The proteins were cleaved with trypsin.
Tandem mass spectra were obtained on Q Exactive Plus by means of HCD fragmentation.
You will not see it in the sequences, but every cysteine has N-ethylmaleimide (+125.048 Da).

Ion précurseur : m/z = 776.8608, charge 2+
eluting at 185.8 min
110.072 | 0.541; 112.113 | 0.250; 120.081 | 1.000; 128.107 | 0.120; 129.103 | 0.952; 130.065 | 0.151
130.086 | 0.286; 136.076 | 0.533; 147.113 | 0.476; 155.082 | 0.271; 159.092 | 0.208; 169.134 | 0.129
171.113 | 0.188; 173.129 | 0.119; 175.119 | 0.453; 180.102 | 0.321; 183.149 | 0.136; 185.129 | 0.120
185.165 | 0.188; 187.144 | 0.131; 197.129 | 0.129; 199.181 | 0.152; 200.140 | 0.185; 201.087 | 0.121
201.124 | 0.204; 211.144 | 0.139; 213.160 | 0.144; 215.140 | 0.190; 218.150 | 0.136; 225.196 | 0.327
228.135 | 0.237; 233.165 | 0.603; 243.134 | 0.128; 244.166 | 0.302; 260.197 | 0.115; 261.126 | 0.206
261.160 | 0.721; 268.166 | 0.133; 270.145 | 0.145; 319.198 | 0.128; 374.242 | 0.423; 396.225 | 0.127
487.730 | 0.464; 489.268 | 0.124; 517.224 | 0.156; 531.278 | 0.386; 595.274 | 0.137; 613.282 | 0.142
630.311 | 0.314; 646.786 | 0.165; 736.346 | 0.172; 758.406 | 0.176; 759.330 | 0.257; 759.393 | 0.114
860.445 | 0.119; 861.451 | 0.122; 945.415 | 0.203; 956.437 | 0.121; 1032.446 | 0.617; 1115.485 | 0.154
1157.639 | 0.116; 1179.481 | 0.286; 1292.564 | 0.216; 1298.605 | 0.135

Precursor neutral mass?
Neutral mass: 1551.707 Da; formula: (m/z − 1.00728) × 2.

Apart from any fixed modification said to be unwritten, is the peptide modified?
Yes, report oxidation on M4.

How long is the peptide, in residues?
12 residues.

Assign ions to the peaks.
{"147.113": "y(1) +K", "218.150": "y(2) +A", "319.198": "y(3) +T", "531.278": "y(5) +PD", "759.330": "y(6) +C", "945.415": "y(7) +W", "1032.446": "y(8) +S", "1179.481": "y(9) +M(ox)", "1292.564": "y(10) +L", "646.786": "y(10)^2", "261.160": "b(2) +LF", "374.242": "b(3) +L", "129.103": "y(1)-H2O", "130.086": "y(1)-NH3", "200.140": "y(2)-H2O", "201.124": "y(2)-NH3", "1115.485": "y(9)-CH4SO", "233.165": "a(2)", "120.081": "imm(F)", "159.092": "imm(W)"}

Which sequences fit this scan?
LFLM(ox)SWCPDTAK (confident)